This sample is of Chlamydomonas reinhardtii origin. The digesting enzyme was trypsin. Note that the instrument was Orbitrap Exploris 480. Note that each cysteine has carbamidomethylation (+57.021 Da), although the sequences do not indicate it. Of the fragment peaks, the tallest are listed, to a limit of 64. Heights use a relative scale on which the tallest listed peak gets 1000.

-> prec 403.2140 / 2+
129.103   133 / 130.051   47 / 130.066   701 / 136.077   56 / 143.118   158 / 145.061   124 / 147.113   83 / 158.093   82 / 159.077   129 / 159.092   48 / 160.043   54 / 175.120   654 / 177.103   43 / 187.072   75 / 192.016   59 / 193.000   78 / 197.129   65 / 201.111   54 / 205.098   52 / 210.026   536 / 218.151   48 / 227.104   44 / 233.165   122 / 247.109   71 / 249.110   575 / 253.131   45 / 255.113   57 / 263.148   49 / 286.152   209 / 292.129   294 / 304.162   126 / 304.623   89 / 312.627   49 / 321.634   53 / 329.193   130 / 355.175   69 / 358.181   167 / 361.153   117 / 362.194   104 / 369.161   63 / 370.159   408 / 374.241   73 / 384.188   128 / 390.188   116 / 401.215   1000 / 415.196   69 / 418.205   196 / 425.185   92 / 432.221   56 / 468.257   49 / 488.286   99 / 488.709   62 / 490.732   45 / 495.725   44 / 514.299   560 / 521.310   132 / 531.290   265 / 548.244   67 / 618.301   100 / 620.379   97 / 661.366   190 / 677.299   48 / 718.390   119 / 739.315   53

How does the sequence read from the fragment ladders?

Since the precursor at m/z 403.2140 has charge 2+, its neutral mass is 804.413 Da.

y series, read from the C-terminus, beginning at water plus a proton (19.018):
y1 175.120: +156.102 = R
y2 304.162: +129.042 = E
y3 401.215: +97.053 = P
y4 514.299: +113.084 = L/I
y5 661.366: +147.067 = F
y6 718.390: +57.024 = G
Step from the final y ion to the whole peptide (MH+): 87.03 = S

For the b series, read from the N-terminus and start from a proton (1.007):
b2 145.061: +144.054 = maybe G + S; order not shown
b3 292.129: +147.068 = F

It matches SGFLPER, which is 804.413 Da by calculation. Telling L from I takes more than these masses.

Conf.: 0.99
Explained peaks: 401.22 -> y3 | 175.12 -> y1 | 514.30 -> y4 | 292.13 -> b3 | 286.15 -> y2-H2O | 661.37 -> y5 | 384.19 -> y3-NH3 | 304.16 -> y2 | 145.06 -> b2 | 718.39 -> y6 | 158.09 -> y1-NH3